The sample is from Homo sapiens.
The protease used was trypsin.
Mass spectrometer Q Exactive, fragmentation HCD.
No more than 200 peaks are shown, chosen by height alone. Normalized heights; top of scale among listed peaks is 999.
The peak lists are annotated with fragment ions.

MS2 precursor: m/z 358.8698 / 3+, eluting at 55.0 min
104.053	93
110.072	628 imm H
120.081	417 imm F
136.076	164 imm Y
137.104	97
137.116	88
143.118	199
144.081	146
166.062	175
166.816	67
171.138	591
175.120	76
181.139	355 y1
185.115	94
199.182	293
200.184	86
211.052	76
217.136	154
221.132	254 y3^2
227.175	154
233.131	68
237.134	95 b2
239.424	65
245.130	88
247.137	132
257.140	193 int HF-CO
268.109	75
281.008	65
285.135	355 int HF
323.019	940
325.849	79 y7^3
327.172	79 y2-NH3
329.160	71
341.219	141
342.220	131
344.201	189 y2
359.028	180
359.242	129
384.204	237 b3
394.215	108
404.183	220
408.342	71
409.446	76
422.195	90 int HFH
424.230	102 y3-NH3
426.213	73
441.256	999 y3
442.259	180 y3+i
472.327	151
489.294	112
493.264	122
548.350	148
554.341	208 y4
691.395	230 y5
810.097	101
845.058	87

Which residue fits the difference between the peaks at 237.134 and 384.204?
A residue mass of 147.068, that of phenylalanine (F), matches the observed gap of 147.070.

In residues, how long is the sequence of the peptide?
The peptide is 8 residues long.

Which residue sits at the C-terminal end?
It is arginine (R).

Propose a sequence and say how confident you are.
{"VHFHLPYR[+6.0201]": 0.99}